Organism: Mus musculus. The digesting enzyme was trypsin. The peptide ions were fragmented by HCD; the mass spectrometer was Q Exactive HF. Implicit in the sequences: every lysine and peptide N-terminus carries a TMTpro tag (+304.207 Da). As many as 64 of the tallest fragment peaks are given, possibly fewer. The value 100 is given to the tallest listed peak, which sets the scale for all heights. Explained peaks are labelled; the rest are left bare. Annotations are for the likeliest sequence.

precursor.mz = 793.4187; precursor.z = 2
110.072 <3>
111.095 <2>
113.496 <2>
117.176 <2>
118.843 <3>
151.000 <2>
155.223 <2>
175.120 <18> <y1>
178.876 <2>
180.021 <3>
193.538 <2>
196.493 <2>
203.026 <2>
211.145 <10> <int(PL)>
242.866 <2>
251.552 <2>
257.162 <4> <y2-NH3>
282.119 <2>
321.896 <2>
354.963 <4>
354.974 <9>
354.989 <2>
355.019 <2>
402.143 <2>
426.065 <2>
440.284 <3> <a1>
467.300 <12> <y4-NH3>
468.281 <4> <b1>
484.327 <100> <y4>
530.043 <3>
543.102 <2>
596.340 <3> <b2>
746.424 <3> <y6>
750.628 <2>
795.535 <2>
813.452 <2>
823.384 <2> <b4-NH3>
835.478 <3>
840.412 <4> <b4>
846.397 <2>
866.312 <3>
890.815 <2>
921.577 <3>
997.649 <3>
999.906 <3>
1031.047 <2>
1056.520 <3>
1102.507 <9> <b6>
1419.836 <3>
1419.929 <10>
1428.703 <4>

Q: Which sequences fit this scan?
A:
1) YQEDFDPLVR [very strong, 98%]

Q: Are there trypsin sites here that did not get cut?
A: None.